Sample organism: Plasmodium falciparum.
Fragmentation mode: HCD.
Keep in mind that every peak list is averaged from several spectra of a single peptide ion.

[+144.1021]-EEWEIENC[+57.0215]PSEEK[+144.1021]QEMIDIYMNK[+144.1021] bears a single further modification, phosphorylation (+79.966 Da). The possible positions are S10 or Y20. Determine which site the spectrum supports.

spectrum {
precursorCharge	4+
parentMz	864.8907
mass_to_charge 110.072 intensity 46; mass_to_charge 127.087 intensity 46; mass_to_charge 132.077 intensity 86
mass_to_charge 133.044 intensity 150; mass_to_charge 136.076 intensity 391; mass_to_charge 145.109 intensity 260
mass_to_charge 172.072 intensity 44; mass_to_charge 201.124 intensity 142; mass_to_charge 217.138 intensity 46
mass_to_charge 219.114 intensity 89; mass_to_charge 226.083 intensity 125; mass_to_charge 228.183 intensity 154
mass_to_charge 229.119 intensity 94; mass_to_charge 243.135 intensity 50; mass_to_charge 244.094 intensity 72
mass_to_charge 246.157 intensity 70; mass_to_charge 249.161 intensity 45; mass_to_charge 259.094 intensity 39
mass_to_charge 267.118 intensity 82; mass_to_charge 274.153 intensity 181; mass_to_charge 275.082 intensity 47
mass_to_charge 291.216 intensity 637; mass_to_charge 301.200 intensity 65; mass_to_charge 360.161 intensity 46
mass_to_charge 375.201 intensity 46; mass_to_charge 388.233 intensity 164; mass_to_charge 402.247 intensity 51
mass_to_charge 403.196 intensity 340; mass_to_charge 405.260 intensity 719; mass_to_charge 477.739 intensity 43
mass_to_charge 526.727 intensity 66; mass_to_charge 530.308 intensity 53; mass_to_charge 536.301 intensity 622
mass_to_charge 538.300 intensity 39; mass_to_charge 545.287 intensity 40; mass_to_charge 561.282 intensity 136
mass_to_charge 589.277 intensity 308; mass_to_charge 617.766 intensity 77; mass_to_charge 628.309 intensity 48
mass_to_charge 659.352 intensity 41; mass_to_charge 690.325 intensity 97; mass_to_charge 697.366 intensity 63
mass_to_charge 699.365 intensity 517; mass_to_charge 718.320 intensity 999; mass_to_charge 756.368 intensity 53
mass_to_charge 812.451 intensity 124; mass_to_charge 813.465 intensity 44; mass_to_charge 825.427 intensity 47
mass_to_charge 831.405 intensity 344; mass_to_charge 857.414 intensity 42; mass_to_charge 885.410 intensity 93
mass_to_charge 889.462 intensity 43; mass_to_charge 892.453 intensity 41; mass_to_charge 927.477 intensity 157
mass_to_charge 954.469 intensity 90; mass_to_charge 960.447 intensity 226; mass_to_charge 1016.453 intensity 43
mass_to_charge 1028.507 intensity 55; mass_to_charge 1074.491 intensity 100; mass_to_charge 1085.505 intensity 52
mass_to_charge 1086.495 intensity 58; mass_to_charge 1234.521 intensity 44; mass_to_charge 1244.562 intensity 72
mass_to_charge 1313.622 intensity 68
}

The modification is assigned to S10: [+144.1021]-EEWEIENC[+57.0215]PS[+79.9663]EEK[+144.1021]QEMIDIYMNK[+144.1021]. Ion(s) y4 at 699.365, y5 at 812.451 and y6 at 927.477: match for S10, no match for Y20.

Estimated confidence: 0.99
Fragment ions: 291.216 y1; 405.260 y2; 536.301 y3; 699.365 y4; 812.451 y5; 927.477 y6; 274.153 b1; 403.196 b2; 589.277 b3; 718.320 b4; 831.405 b5; 960.447 b6; 1074.491 b7; 1234.521 b8; 388.233 y2-NH3; 246.157 a1; 375.201 a2; 561.282 a3; 690.325 a4; 201.124 int. ID-CO; 226.083 int. EN-H2O; 229.119 int. ID; 243.135 int. EI; 244.094 int. EN; 259.094 int. EE; 275.082 int. NC[+57.0215]; 360.161 int. MID; 402.247 int. EK[+144.1021]; 530.308 int. EK[+144.1021]Q; 659.352 int. EEK[+144.1021]Q; 133.044 Imm-C(cam); 136.076 Imm-Y; 145.109 cleaved tag; 813.465 y5 13C